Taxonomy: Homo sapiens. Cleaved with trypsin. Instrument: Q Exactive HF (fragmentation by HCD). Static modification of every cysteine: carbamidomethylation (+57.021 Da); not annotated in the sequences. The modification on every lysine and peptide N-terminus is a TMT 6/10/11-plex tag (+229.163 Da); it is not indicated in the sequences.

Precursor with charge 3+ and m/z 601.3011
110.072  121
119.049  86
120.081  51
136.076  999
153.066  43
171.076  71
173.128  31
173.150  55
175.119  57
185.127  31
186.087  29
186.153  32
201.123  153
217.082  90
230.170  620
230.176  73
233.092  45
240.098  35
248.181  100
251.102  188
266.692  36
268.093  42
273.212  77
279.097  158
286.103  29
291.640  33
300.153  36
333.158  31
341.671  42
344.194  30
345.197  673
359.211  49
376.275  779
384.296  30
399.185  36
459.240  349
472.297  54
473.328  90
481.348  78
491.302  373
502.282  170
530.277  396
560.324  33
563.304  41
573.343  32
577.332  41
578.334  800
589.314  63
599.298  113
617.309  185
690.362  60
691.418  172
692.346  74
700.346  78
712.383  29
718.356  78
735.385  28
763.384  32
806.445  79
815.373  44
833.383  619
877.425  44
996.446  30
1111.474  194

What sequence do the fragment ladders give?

Converting the precursor at m/z 601.3011 (3+) to neutral mass gives 1800.881 Da.

From a start of water plus a proton (19.018), the y ions read from the C-terminal end:
y1 376.275: +357.257 = K(+229.16)
y2 491.302: +115.027 = D
y3 578.334: +87.032 = S
y4 691.418: +113.084 = L/I
y5 806.445: +115.027 = D
From the final y ion to the whole peptide (MH+): 995.44 = a gap of unknown composition

Starting from a proton (1.007), the b series reads from the N-terminus:
b1 345.197: +344.190 = a mass that would fit D, after taking off the terminal +229.16
b2 459.240: +114.043 = N
b3 530.277: +71.037 = A
b4 617.309: +87.032 = S
b5 718.356: +101.047 = T
b6 833.383: +115.027 = D
b7 996.446: +163.063 = Y
b8 1111.474: +115.028 = D

The steps fix (344.190 Da)NASTDYDLSDK, where a mass stands for residues that they leave open. L = Leu or Ile.

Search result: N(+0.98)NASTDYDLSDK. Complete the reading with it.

Gap 344.190 -> (+229.16)-N(+0.98) (344.190)
The whole peptide comes to 1800.878 Da, against 1800.881 measured.

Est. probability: 98%
Explained peaks: 376.275: y1 | 491.302: y2 | 578.334: y3 | 691.418: y4 | 806.445: y5 | 345.197: b1 | 459.240: b2 | 530.277: b3 | 617.309: b4 | 718.356: b5 | 833.383: b6 | 996.446: b7 | 1111.474: b8 | 560.324: y3-H2O | 599.298: b4-H2O | 700.346: b5-H2O | 815.373: b6-H2O | 502.282: a3 | 589.314: a4 | 690.362: a5 | 173.128: internal-LS-CO | 186.087: internal-NA | 201.123: internal-LS | 217.082: internal-TD | 251.102: internal-DY-CO | 279.097: internal-DY | 136.076: Imm-Y | 230.170: whole tag